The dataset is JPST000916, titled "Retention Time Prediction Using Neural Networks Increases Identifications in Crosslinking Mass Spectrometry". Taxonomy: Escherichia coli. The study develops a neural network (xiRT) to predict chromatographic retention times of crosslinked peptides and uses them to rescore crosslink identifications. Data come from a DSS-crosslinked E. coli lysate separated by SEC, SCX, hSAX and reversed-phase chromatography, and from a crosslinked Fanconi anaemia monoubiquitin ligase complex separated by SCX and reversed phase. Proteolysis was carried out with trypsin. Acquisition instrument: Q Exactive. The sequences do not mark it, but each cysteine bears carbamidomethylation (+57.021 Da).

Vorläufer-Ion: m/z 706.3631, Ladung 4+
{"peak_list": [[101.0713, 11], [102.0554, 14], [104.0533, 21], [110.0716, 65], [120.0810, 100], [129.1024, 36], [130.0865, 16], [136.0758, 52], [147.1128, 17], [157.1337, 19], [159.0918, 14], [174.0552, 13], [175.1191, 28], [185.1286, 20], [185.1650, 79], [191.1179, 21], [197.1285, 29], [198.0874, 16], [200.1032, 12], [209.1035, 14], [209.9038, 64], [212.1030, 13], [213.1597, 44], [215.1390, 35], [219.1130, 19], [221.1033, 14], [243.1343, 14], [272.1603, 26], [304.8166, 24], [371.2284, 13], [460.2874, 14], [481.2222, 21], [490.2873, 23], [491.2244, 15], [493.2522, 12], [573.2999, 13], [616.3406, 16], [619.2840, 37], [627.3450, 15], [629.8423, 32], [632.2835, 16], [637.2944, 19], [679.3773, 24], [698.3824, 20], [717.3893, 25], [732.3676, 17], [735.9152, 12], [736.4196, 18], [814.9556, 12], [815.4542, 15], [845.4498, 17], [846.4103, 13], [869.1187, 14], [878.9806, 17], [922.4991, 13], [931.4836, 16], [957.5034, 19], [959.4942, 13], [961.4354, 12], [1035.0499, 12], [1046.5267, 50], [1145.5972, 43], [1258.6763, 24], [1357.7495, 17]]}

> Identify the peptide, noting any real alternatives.
ELEHQLNDSGASAIVIVSNFAHTLEK
Match probability: 99%
Other contenders: none found

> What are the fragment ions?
{"immonium Q": 101.07, "a1": 102.06, "immonium H": 110.07, "immonium F": 120.08, "y1-H2O": 129.10, "y1-NH3": 130.09, "y1": 147.11, "int(AI-CO)": 157.13, "int(AI)": 185.13, "int(IV-CO)": 185.17, "int(FA-CO)": 191.12, "int(AH)": 209.10, "int(IV)": 213.16, "a2": 215.14, "int(FA)": 219.11, "b2": 243.13, "int(SAI)": 272.16, "y3-H2O": 371.23, "b8-H2O++": 481.22, "y4": 490.29, "b4-H2O": 491.22, "int(HQLN)": 493.25, "y10++": 573.30, "b5-H2O": 619.28, "y5": 627.35, "y11++": 629.84, "b12-H2O++": 632.28, "b5": 637.29, "y12++": 679.38, "y6": 698.38, "b6-H2O": 732.37, "y13++": 735.92, "y13++ M+1": 736.42, "y15++": 814.96, "y15++ M+1": 815.45, "y7": 845.45, "b7-H2O": 846.41, "y17++": 878.98, "y18++": 922.50, "y8": 959.49, "b8-H2O": 961.44, "y9": 1046.53, "y10": 1145.60, "y11": 1258.68, "y12": 1357.75}